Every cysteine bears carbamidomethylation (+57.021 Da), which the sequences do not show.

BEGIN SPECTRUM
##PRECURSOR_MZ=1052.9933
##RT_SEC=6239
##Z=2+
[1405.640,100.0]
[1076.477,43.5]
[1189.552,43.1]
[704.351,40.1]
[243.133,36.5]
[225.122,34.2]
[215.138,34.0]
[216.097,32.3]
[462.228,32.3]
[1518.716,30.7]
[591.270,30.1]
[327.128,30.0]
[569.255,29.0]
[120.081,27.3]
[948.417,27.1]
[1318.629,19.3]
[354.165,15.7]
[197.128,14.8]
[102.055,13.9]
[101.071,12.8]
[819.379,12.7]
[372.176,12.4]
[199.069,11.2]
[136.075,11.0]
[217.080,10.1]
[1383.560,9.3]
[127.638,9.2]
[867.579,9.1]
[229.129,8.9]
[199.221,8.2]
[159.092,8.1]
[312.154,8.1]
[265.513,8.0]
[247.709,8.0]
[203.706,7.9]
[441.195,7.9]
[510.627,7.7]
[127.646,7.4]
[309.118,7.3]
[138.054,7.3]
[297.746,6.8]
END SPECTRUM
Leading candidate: ELESQISELQEDLESERA
Conf.: very high, 99%
Other contenders: none
Modifications: none; Elemental formula: C86H141N23O38; Precursor error: -4.2 ppm; Intensity explained: 74%; Taxon: Homo sapiens; Neutral mass: 2103.972 Da; Cleavage: one end was not made by the enzyme; Order not fixed by the main ion series: E1-L2, S4-Q5, S7-E8, S15-A18
Identified fragments: 101.071 [Imm-Q]; 102.055 [a1]; 199.069 [internal ES-H2O]; 215.138 [a2]; 216.097 [internal SQ]; 217.080 [internal ES]; 225.122 [b2-H2O]; 229.129 [y2-NH3]; 243.133 [b2]; 354.165 [b3-H2O]; 372.176 [b3]; 441.195 [b4-H2O]; 462.228 [y4]; 569.255 [b5-H2O]; 591.270 [y5]; 704.351 [y6]; 819.379 [y7]; 948.417 [y8]; 1076.477 [y9]; 1189.552 [y10]; 1405.640 [y12]; 1518.716 [y13]

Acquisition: The study covers Mycobacterium tuberculosis and Homo sapiens. The sample: extract: FASP tryptic digest. Enzymatic digestion was performed using trypsin. The instrument was Q Exactive, and the fragmentation method was HCD.